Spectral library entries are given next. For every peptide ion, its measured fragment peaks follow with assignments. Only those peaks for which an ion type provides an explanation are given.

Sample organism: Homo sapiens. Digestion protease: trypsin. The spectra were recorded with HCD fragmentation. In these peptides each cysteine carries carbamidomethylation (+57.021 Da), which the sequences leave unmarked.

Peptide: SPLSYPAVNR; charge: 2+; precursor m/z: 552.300
mz:136.077 ab:74 "Y immonium",
mz:157.098 ab:227 "a_2",
mz:169.098 ab:21 "int PA",
mz:171.113 ab:12 "int AV",
mz:175.120 ab:37 "y_1",
mz:183.150 ab:86 "int PL-CO",
mz:185.093 ab:250 "b_2",
mz:201.124 ab:18 "int LS",
mz:211.145 ab:69 "int PL",
mz:270.182 ab:21 "a_3",
mz:280.167 ab:157 "b_3-H2O",
mz:298.178 ab:144 "b_3",
mz:367.200 ab:177 "b_4-H2O",
mz:385.211 ab:143 "b_4",
mz:459.272 ab:39 "y_4",
mz:499.774 ab:20 "y_9-H2O(2+)",
mz:530.267 ab:76 "b_5-H2O",
mz:539.296 ab:40 "y_5-NH3",
mz:556.323 ab:1000 "y_5",
mz:719.387 ab:349 "y_6",
mz:806.420 ab:707 "y_7",
mz:919.506 ab:315 "y_8"
Reliability: very high, 99%

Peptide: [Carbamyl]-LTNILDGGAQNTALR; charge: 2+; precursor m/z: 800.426
mz:129.103 ab:353 "a_1",
mz:157.097 ab:383 "b_1",
mz:175.119 ab:234 "y_1",
mz:185.129 ab:53 "int AL",
mz:198.088 ab:85 "int TN-H2O",
mz:200.140 ab:207 "int NI-CO",
mz:216.098 ab:343 "int TN",
mz:228.135 ab:166 "int NI",
mz:240.134 ab:203 "b_2-H2O",
mz:258.145 ab:135 "b_2",
mz:288.204 ab:64 "y_2",
mz:311.171 ab:97 "int TNI-H2O",
mz:329.182 ab:234 "int TNI",
mz:354.177 ab:382 "b_3-H2O",
mz:359.240 ab:76 "y_3",
mz:372.188 ab:444 "b_3",
mz:457.279 ab:78 "a_4",
mz:460.290 ab:60 "y_4",
mz:485.273 ab:243 "b_4",
mz:557.301 ab:45 "y_5-NH3",
mz:574.331 ab:91 "y_5",
mz:702.392 ab:124 "y_6",
mz:773.432 ab:94 "y_7",
mz:830.448 ab:158 "y_8",
mz:887.470 ab:734 "y_9",
mz:984.483 ab:59 "y_10-H2O",
mz:985.474 ab:58 "y_10-NH3",
mz:1002.497 ab:812 "y_10",
mz:1097.568 ab:80 "y_11-H2O",
mz:1115.581 ab:1000 "y_11",
mz:1228.663 ab:101 "y_12",
mz:1342.702 ab:50 "y_13"
Reliability: very high, 99%